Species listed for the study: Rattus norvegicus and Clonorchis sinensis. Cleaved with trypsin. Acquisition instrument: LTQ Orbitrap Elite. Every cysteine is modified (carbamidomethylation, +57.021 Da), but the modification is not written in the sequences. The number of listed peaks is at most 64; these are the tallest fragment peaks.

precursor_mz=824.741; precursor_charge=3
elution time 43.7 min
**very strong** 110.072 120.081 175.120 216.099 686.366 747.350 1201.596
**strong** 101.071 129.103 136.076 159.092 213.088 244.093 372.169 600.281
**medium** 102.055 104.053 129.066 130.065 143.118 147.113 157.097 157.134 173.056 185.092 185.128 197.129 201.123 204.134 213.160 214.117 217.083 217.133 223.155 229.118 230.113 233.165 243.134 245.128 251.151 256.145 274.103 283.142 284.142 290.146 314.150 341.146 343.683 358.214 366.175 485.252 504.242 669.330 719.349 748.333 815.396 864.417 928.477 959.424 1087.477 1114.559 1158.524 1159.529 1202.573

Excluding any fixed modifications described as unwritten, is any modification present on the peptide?
No, none to report.

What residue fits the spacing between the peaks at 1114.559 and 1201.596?
The spacing of 87.037 matches serine (S), whose residue mass is 87.032.

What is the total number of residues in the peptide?
It contains 21 residues.

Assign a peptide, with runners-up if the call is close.
YAHIDFPDQAISGELEPWIDR - 99%

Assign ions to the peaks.
175.12	y_1
110.07	H immonium
120.08	F immonium
686.37	y_5
216.10	int(DQ-28)
747.35	b_6
1201.60	y_10
136.08	Y immonium
372.17	b_3
101.07	Q immonium
159.09	W immonium
213.09	int(PD)
600.28	b_5
244.09	int(DQ)
284.14	int(PW)
1114.56	y_9
201.12	int(IS)
341.15	int(PDQ)
245.13	int(FP)
185.09	int(PD-28)
928.48	y_7
256.15	int(PW-28)
157.13	int(AI-28)
959.42	b_8
719.35	a_6
669.33	y_5-17
366.18	int(HID)
274.10	int(SGE)
217.13	int(FP-28)
223.16	int(HI-28)
243.13	int(EL)
1087.48	b_9
102.06	E immonium
815.40	y_6
251.15	int(HI)
290.15	y_2
229.12	int(ID)
185.13	int(AI)
1159.53	b_10 M+1
343.68	y_5^2
485.25	b_4
1158.52	b_10

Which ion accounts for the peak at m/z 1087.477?
It is b_9 at m/z 1087.477: the first 9 residues (YAHIDFPDQ), charge 1+.

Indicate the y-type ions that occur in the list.
y1, y2, y5, y6, y7, y9 and y10.

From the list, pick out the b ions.
b3, b4, b5, b6, b8, b9 and b10.

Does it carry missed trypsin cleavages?
Missed cleavages: none.